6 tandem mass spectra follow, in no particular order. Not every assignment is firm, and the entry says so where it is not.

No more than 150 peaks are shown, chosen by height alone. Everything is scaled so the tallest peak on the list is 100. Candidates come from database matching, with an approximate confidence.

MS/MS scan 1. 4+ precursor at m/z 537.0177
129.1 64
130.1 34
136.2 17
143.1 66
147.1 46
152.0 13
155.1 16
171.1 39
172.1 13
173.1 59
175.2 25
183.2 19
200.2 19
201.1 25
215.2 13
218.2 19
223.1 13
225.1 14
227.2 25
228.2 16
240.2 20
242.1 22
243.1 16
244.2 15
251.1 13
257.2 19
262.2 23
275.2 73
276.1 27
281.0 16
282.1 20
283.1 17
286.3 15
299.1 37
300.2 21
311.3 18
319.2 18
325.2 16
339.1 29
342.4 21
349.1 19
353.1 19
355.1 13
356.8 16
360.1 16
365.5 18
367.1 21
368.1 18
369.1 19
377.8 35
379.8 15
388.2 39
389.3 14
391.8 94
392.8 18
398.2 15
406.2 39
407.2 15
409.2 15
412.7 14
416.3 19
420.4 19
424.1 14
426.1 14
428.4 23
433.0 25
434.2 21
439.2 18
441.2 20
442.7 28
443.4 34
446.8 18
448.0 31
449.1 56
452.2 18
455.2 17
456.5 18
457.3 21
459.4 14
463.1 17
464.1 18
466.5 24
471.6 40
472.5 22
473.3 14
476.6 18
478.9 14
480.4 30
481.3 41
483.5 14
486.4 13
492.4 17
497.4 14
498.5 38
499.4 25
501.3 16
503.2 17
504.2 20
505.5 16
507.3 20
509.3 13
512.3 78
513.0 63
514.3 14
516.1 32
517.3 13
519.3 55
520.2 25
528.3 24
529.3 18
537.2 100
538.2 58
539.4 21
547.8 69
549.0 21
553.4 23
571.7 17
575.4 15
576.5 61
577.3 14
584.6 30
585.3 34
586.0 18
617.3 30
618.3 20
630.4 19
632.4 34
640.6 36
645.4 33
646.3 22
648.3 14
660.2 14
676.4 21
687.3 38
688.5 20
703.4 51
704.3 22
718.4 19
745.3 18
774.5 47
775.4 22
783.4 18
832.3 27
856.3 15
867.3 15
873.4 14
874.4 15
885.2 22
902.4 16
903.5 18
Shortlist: {"[+42.0106]-VKIAQGVS[+79.9663]GS[+79.9663]IQDKGSIQK": "80%", "GLAGATTLGDMIYVSGGFDGSR": "10%"}
Peak annotations, assuming the first:
129.1,y1-H2O
147.1,y1
275.2,y2
388.2,y3
389.3,y3 isotope
513.0,precursor-H3PO4^4+
903.5,y8

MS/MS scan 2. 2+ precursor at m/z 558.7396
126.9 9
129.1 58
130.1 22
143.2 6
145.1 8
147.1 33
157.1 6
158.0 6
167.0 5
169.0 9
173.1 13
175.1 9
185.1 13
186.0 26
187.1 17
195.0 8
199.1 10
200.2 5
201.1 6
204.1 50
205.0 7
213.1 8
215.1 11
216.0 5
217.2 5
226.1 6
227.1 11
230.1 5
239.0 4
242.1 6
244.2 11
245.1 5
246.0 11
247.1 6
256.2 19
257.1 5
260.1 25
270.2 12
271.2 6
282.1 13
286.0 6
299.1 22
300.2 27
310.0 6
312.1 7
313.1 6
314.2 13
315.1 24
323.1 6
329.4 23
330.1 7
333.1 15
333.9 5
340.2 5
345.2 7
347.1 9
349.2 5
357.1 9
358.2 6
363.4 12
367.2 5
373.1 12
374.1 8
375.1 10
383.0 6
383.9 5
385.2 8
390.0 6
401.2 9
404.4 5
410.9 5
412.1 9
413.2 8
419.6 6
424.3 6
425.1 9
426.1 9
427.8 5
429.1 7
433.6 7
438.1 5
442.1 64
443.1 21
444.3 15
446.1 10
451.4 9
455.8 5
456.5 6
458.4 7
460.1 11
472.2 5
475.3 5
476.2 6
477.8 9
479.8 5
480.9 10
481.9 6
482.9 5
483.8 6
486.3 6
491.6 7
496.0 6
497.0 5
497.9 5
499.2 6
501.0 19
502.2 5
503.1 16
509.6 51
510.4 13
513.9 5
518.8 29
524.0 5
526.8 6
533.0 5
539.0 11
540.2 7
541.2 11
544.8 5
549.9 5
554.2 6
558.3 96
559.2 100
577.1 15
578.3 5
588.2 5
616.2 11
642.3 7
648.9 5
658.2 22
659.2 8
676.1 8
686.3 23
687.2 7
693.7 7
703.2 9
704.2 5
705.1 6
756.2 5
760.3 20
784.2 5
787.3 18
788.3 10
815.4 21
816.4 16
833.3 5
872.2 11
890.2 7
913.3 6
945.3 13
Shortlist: {"RSES[+79.9663]PFEGK": "99%"}
Peak annotations:
129.1,a1
147.1,y1
186.0,y2-H2O
204.1,y2
226.1,b2-H2O
227.1,b2-NH3
244.2,b2
333.1,y3
345.2,a3
373.1,b3
442.1,b4-H3PO4
443.1,b4-H3PO4 isotope
509.6,precursor-H3PO4^2+
549.9,precursor-H2O^2+
686.3,b6-H3PO4
687.2,b6-H3PO4 isotope
756.2,a6
784.2,b6
815.4,b7-H3PO4
913.3,b7

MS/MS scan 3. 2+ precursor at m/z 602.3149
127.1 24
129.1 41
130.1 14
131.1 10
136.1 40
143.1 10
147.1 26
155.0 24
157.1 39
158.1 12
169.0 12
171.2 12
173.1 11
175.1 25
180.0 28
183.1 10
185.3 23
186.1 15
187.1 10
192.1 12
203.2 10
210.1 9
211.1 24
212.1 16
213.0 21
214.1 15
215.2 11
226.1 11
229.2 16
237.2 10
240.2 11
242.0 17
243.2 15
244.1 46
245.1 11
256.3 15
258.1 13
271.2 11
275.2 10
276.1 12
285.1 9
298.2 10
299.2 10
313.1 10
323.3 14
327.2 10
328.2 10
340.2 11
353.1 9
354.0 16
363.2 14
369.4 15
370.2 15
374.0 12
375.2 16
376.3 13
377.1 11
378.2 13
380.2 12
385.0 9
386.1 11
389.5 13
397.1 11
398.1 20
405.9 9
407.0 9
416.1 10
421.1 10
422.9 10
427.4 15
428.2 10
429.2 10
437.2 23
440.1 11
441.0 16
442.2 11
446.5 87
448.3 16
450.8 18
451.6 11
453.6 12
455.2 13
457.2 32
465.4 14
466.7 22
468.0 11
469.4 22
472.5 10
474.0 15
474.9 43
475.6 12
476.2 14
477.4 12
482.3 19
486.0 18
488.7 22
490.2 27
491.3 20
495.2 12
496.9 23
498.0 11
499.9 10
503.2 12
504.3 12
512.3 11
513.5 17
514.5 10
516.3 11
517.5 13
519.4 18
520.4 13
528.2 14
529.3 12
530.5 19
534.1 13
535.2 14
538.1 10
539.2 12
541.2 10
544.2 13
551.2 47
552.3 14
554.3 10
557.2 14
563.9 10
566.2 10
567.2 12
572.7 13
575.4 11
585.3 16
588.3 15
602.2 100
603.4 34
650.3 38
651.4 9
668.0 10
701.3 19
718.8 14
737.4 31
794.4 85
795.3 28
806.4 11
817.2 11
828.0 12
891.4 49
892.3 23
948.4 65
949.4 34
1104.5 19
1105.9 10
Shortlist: {"VGGPLAVLGPS[+79.9663]R selected as M+1": "65%"}
Peak annotations:
129.1,a2
157.1,b2
175.1,y1
244.1,y2-H3PO4
474.9,y10-H3PO4^2+
495.2,b6
794.4,y8-H3PO4
795.3,y8-H3PO4 isotope
891.4,y9-H3PO4
948.4,y10-H3PO4
949.4,y10-H3PO4 isotope

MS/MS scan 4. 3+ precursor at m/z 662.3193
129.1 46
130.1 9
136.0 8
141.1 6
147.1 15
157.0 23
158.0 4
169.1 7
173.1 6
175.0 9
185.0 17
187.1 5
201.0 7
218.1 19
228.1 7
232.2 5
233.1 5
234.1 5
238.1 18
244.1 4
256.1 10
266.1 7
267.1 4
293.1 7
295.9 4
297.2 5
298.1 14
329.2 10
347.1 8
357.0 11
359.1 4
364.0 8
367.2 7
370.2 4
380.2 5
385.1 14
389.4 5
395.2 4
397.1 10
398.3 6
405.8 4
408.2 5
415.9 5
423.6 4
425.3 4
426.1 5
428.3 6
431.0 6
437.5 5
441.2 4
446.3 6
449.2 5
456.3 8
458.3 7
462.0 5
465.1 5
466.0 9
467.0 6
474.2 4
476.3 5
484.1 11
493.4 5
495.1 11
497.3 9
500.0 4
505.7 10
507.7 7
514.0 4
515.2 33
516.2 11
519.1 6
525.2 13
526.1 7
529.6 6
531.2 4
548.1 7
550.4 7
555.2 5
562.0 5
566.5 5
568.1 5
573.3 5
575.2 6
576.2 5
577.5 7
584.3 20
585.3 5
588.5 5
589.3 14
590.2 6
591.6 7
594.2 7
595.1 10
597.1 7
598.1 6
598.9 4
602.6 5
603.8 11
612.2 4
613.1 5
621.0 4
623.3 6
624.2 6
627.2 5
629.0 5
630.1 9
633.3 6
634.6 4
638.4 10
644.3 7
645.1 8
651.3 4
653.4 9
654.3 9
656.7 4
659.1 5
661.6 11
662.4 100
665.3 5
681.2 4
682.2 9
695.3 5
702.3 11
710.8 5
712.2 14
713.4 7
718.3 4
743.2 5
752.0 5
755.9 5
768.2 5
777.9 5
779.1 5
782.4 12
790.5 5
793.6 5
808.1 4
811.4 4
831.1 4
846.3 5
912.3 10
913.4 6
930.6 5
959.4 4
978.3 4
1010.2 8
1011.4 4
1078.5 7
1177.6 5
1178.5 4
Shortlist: {"SPAEVKS[+79.9663]PVTVKS[+79.9663]PAEAK": "98%"}
Peak annotations:
129.1,y1-H2O
147.1,y1
157.0,a2
185.0,b2
218.1,y2
228.1,a3
238.1,b3-H2O
256.1,b3
329.2,y3-H2O
347.1,y3
385.1,b4
505.7,y9^2+
515.2,y5
516.2,y5 isotope
584.3,y6-H3PO4
585.3,y6-H3PO4 isotope
603.8,y11^2+ or b12-H3PO4^2+
682.2,y6

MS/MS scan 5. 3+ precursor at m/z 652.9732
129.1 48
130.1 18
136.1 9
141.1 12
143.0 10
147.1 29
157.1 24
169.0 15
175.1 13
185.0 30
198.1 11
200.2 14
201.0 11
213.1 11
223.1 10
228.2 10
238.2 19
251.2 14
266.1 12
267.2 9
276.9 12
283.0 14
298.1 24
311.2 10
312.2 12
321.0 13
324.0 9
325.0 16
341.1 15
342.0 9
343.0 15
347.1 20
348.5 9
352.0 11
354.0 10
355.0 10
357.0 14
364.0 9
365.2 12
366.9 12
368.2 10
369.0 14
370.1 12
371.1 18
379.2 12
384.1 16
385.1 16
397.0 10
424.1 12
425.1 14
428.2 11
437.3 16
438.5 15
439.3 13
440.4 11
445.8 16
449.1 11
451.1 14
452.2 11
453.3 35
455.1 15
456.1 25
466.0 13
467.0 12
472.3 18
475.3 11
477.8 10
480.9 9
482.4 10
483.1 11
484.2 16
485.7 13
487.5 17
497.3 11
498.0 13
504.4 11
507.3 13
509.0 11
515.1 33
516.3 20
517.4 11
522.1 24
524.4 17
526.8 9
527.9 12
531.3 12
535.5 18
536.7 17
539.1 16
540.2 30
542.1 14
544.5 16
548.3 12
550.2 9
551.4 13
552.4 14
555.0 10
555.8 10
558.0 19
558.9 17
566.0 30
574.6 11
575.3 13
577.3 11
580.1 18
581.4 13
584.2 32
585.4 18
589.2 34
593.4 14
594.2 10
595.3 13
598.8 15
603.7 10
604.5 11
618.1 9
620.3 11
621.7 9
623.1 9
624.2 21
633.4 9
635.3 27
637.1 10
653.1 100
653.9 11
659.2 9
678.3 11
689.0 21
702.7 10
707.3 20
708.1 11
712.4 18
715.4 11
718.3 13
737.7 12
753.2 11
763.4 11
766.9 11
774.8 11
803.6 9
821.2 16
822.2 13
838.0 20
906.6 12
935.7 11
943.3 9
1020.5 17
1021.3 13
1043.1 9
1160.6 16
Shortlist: {"SPAEAKS[+79.9663]PAEVKS[+79.9663]PATVK": "95%"}
Peak annotations:
129.1,y1-H2O
147.1,y1
157.1,a2
185.0,b2
347.1,y3
385.1,b4
456.1,b5
497.3,y5-H2O
515.1,y5
584.2,b6 or y6-H3PO4
589.2,b12-H3PO4^2+
603.7,y11^2+
620.3,precursor-H3PO4^3+
624.2,y17^3+
712.4,y7-H3PO4

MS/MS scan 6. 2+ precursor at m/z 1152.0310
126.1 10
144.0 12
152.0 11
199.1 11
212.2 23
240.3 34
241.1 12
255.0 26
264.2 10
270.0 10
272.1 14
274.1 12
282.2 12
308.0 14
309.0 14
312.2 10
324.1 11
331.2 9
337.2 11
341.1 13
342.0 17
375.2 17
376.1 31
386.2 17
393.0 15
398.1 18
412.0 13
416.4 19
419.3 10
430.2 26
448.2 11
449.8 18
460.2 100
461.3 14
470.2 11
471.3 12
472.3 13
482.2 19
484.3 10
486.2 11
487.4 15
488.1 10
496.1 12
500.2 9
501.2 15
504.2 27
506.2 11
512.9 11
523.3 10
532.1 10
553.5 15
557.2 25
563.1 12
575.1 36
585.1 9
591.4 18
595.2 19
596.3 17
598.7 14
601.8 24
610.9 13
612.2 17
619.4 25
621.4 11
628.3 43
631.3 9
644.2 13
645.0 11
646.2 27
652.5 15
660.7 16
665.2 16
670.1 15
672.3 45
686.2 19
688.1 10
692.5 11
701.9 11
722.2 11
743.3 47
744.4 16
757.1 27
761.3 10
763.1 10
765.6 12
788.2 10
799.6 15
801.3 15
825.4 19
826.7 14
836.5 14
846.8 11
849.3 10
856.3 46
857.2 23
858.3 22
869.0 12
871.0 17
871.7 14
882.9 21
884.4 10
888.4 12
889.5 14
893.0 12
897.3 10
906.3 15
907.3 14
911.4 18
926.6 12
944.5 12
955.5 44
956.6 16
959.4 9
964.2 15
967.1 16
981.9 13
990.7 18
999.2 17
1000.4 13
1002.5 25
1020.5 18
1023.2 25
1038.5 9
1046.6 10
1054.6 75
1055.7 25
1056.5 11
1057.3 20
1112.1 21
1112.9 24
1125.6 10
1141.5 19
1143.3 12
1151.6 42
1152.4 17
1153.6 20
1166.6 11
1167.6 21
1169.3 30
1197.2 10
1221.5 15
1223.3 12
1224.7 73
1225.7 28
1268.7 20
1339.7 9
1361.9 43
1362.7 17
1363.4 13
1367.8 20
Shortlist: {"SGCQQAAS[+79.9663]EHGLVVIAPDTSPR": "70%", "S[+79.9663]GCQQAASEHGLVVIAPDTSPR": "25%"}
Peak annotations, assuming the first:
272.1,y2
341.1,y3-H2O
376.1,b4
460.2,y4
461.3,y4 isotope
504.2,b5
557.2,b6-H2O
575.1,b6 or y5
646.2,b7
672.3,y6
743.3,y7
744.4,y7 isotope
856.3,y8
857.2,y8 isotope
955.5,y9
956.6,y9 isotope
1054.6,y10
1055.7,y10 isotope
1167.6,y11
1224.7,y12
1225.7,y12 isotope
1361.9,y13
1362.7,y13 isotope

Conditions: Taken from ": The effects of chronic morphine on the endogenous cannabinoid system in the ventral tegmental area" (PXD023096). The sample was sourced from Rattus norvegicus. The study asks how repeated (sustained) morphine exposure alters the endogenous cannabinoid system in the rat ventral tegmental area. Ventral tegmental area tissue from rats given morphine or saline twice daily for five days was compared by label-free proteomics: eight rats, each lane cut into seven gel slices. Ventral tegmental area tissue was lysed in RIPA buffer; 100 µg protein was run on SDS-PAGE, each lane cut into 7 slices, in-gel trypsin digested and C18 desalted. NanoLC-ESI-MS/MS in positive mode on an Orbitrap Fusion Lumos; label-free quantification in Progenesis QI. Note that the instrument was Orbitrap Fusion Lumos. Low-resolution MS/MS; allow 0.5 m/z on fragment masses.